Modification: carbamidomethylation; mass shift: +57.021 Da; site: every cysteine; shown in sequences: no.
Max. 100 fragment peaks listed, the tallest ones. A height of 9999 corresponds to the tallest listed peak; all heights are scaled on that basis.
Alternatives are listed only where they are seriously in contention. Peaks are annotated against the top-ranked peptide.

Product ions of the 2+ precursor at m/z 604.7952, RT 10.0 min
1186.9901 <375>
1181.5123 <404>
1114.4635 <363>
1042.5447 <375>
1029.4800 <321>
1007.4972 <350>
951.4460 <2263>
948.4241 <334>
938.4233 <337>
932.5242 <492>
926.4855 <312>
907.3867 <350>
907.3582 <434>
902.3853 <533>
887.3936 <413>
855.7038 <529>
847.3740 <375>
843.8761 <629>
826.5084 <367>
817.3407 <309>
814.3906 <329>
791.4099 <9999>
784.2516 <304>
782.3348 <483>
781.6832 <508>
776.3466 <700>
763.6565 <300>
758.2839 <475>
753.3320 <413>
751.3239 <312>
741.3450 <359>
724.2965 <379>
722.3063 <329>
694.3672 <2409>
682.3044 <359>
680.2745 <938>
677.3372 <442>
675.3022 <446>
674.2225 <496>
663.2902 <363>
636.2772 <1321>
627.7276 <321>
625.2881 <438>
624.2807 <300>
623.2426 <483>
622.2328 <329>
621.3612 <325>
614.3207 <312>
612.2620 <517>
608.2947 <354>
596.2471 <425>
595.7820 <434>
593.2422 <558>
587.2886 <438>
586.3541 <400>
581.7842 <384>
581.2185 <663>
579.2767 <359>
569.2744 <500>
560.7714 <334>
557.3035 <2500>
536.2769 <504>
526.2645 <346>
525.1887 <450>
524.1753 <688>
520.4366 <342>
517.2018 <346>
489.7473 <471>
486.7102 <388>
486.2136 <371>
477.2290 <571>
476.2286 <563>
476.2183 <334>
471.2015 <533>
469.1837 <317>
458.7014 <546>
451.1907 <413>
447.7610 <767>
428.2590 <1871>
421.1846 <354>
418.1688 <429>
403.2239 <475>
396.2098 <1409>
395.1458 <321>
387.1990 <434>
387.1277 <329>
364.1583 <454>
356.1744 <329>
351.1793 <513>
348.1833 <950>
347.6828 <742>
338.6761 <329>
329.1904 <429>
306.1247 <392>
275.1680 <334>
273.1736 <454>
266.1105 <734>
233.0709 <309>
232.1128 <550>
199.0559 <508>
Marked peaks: 428.26 is y4 | 557.30 is y5 +E | 694.37 is y6 +H | 347.68 is y6 2+ | 791.41 is y7 +P | 396.21 is y7 2+ | 951.45 is y8 +C | 476.23 is y8 2+ | 569.27 is y10 2+ +SV | 418.17 is b4 | 677.34 is y6-NH3 | 338.68 is y6-H2O 2+ | 387.20 is y7-H2O 2+ | 560.77 is y10-NH3 2+ | 595.78 is parent-H2O 2+ | 364.16 is internal-PHE | 395.15 is internal-CPH
Suggested sequence: ASVCPHEGVPR
Assignment confidence: 99%
Other possibilities: nothing close
PTMs: only the fixed ones
Precursor error: -0.8 ppm
Bond coverage: 6 of 10
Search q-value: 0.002
Source protein: Hexokinase-3 (Hk3, Q3TRM8)
Protein's organism: Mus musculus
Neutral mass: 1207.576 Da

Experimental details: Sample: Mus musculus. The study asks how macrophage metabolism and proteome are reprogrammed in two mouse models of beta-globin disorders: Berkeley sickle cell mice (Berk-ss) and beta-thalassemia mice (Hbbth3/+). Both are compared with background C57BL6/J mice. Spleen macrophages, liver macrophages and peripheral blood mononuclear cells were profiled by metabolomics and proteomics. Peptides were produced with trypsin as the protease. Spectra were acquired on timsTOF Pro 2.